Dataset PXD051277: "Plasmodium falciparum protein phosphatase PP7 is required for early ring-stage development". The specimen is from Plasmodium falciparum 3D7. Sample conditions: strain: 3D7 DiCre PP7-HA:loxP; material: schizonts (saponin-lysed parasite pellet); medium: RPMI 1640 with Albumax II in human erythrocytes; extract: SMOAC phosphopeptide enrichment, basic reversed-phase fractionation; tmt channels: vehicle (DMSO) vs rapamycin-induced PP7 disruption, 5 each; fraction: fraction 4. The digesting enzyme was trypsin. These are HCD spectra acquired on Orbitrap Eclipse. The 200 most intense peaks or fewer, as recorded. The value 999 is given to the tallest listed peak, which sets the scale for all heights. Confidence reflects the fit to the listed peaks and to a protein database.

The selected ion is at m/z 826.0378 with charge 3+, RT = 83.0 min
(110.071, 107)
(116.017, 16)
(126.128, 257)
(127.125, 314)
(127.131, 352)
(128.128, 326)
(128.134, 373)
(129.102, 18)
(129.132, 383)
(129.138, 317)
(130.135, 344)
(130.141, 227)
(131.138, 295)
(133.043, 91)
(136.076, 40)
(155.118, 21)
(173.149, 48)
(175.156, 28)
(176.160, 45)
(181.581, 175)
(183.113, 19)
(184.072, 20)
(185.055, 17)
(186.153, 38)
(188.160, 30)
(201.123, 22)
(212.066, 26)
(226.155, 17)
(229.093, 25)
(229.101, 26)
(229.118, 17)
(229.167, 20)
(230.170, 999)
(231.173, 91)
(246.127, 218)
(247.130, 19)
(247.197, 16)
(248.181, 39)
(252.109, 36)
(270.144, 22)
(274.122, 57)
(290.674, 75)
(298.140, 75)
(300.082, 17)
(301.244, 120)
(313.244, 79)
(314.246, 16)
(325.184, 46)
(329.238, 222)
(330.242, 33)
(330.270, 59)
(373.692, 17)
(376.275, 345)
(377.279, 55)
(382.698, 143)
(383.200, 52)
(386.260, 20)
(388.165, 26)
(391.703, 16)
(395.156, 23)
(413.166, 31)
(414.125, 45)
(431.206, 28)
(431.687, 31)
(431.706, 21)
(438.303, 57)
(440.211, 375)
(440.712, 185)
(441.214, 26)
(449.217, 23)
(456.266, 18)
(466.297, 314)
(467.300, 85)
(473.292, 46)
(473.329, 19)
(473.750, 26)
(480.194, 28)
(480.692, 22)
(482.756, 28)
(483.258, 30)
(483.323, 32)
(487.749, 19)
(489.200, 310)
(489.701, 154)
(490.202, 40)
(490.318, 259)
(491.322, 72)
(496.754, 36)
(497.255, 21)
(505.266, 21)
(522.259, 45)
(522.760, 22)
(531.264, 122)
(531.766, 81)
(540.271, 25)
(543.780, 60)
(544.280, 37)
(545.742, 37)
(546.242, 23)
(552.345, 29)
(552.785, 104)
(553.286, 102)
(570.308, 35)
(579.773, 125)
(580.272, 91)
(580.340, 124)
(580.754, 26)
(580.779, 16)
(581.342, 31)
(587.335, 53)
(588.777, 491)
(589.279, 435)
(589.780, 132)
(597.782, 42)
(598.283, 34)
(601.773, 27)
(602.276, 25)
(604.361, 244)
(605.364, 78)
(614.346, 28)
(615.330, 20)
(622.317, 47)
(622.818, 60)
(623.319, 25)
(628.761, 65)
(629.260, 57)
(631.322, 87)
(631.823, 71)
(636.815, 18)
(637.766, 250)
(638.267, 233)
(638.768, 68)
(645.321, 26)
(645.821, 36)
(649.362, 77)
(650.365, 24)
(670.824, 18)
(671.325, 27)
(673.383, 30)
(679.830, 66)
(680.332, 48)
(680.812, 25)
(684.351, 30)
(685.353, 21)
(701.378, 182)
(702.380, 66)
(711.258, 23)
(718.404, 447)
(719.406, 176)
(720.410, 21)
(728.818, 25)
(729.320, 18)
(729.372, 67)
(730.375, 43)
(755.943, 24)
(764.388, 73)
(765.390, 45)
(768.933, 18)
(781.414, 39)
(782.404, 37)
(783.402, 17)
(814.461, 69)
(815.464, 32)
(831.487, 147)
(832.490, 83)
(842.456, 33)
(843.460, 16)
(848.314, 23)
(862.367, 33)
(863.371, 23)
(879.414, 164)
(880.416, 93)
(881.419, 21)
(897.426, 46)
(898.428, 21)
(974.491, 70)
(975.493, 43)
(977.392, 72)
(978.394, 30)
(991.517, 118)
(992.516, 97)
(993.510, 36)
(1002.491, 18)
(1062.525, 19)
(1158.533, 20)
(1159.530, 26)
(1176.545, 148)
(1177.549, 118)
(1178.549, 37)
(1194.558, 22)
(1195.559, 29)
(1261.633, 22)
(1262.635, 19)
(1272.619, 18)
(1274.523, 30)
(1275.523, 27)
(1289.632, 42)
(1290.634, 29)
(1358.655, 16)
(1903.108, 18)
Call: [TMT6plex]-VHNS[Phospho]DDLS[Phospho]DIC[Carbamidomethyl]INNNK[TMT6plex] (99%)
Modified residues: a TMT 6/10/11-plex tag on the N-terminus, phosphorylation on S4, phosphorylation on S8, carbamidomethylation on C11 and a TMT 6/10/11-plex tag on K16
Molecular formula: C90[13C]8H162N26[15N]2O40P2S
Matched intensity: 68%
Bond coverage: 12 of 15
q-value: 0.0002
Neutral mass: 2475.092 Da
Fragment matches: 110.07 immonium H, 126.13 reporter, 127.13 reporter, 127.13 reporter, 128.13 reporter, 128.13 reporter, 129.13 reporter, 129.14 reporter, 130.14 reporter, 130.14 reporter, 131.14 reporter, 133.04 immonium C(cam), 201.12 internal DL-CO, 229.09 internal NN, 229.12 internal DL, 230.17 whole tag, 231.17 whole tag iso1, 246.13 internal IC[Carbamidomethyl]-CO, 247.13 internal IC[Carbamidomethyl]-CO iso1, 252.11 internal HN, 274.12 internal IC[Carbamidomethyl], 290.67 b3 2+, 301.24 a1, 325.18 b4-H3PO4 2+, 329.24 b1, 330.24 b1 iso1, 376.28 y1, 377.28 y1 iso1, 382.70 b5-H3PO4 2+, 383.20 b5-H3PO4 2+ iso1, 388.17 internal C[Carbamidomethyl]IN, 431.69 b5 2+, 438.30 a2, 440.21 b6-H3PO4 2+, 440.71 b6-H3PO4 2+ iso1, 441.21 b6-H3PO4 2+ iso2, 466.30 b2, 467.30 b2 iso1, 473.29 y2-NH3, 480.19 b6-H2O 2+, 480.69 b6-H2O 2+ iso1, 487.75 y6-NH3 2+, 489.20 b6 2+, 489.70 b6 2+ iso1, 490.20 b6 2+ iso2, 490.32 y2, 491.32 y2 iso1, 496.75 b7-H3PO4 2+, 497.26 b7-H3PO4 2+ iso1, 545.74 b7 2+, 546.24 b7 2+ iso1, 552.35 a3, 580.34 b3, 581.34 b3 iso1, 587.34 y3-NH3, 604.36 y3, 605.36 y3 iso1, 637.77 b9-H3PO4 2+, 638.27 b9-H3PO4 2+ iso1, 638.77 b9-H3PO4 2+ iso2, 649.36 b4-H3PO4, 650.37 b4-H3PO4 iso1, 701.38 y4-NH3, 702.38 y4-NH3 iso1, 718.40 y4, 719.41 y4 iso1, 720.41 y4 iso2, 764.39 b5-H3PO4, 765.39 b5-H3PO4 iso1, 814.46 y5-NH3, 815.46 y5-NH3 iso1, 831.49 y5, 832.49 y5 iso1, 862.37 b5, 863.37 b5 iso1, 879.41 b6-H3PO4, 880.42 b6-H3PO4 iso1, 881.42 b6-H3PO4 iso2, 974.49 y6-NH3, 975.49 y6-NH3 iso1, 977.39 b6, 978.39 b6 iso1, 991.52 y6, 992.52 y6 iso1, 1274.52 b9-H3PO4, 1275.52 b9-H3PO4 iso1